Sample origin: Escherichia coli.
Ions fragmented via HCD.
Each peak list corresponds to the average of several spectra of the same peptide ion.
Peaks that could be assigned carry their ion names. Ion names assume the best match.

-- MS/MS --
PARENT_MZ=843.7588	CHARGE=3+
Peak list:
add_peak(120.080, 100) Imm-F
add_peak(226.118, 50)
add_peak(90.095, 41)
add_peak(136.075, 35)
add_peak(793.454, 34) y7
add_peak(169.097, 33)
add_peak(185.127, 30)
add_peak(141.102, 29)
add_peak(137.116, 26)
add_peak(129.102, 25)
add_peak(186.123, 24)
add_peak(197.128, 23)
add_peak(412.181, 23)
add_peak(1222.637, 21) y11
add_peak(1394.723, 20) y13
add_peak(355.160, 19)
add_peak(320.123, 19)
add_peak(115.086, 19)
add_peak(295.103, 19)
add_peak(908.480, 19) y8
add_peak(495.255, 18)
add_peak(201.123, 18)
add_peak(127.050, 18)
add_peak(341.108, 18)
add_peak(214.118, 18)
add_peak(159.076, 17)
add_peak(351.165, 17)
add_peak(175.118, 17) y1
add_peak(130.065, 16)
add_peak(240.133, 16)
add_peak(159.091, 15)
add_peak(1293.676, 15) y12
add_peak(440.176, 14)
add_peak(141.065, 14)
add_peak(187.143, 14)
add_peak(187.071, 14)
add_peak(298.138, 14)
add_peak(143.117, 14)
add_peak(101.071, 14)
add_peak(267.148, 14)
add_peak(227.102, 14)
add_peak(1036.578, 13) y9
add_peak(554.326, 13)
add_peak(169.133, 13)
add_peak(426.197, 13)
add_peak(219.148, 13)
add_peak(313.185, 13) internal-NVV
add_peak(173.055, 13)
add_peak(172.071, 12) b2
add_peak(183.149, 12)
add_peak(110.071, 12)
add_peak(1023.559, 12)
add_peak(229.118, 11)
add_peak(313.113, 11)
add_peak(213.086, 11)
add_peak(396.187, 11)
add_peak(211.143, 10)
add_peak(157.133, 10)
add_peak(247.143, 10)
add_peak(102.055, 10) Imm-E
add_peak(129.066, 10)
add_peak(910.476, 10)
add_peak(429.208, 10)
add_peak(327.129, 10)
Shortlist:
#1 GNANVVFF(+0.98)DGITAGEKDFSTLVAR (0.90)
Modified residues: deamidation on F8 | Chemical formula: C113H173N29O37 | Calculated monoisotopic mass: 2528.2547 Da | Share of listed intensity explained: 23% | Backbone bonds with an ion: 8 of 23 | Organism: Escherichia coli